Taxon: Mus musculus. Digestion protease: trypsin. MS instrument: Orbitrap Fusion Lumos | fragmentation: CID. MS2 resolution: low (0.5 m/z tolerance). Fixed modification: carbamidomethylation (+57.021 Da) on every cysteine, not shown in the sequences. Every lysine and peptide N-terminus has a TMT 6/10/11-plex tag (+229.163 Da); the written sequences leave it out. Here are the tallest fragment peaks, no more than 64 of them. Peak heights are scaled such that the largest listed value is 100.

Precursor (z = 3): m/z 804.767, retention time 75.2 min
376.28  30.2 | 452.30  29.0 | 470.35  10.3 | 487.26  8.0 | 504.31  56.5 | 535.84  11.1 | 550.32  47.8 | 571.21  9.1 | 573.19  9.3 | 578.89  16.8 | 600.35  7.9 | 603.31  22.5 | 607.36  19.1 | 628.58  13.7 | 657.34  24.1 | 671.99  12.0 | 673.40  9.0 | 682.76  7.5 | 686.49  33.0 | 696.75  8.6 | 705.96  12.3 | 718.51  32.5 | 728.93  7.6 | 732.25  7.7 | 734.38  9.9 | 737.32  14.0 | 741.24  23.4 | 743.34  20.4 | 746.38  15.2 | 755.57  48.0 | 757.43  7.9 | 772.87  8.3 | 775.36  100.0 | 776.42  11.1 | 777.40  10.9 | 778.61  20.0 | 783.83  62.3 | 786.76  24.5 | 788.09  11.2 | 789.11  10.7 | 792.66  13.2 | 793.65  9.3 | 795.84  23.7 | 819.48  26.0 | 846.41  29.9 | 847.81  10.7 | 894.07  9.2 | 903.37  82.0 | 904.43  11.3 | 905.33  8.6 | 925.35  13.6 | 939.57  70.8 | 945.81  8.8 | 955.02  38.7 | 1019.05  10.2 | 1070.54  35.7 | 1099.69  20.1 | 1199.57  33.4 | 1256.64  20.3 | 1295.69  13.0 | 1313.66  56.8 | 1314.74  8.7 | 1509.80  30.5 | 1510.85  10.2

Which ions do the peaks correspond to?
mz,ion
376.28,y1 +K
504.31,y2 +Q
603.31,y3 +V
718.51,y4 +D
775.36,y5 +G
846.41,y6 +A
903.37,y7 +G
452.30,y7++
1099.69,y9 +PV
550.32,y9++
578.89,y10++ +G
607.36,y11++ +G
671.99,y12++ +E
737.32,y13++ +M
786.76,y14++ +V
573.19,b3 +DID
686.49,b4 +L
743.34,b5 +G
939.57,b7 +PV
1070.54,b8 +M
1199.57,b9 +E
600.35,b9++
1256.64,b10 +G
1313.66,b11 +G
657.34,b11++
705.96,b12++ +P
1509.80,b13 +V
755.57,b13++
783.83,b14++ +G
819.48,b15++ +A
847.81,b16++ +G
955.02,b18++ +DV
1019.05,b19++ +Q
487.26,y2-NH3
757.43,y5-H2O
1295.69,b11-H2O
746.38,b13-H2O++
776.42,y5 M+1
904.43,y7 M+1
1314.74,b11 M+1
1510.85,b13 M+1

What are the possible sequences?
DIDLGPVMEGGPVGAGDVQK
ID confidence: 99%
Other possibilities: none

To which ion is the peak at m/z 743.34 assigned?
The peak at m/z 743.34 is assigned to b5, which represents the first 5 residues (DIDLG), charge 1+.

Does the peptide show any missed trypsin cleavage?
No site was missed.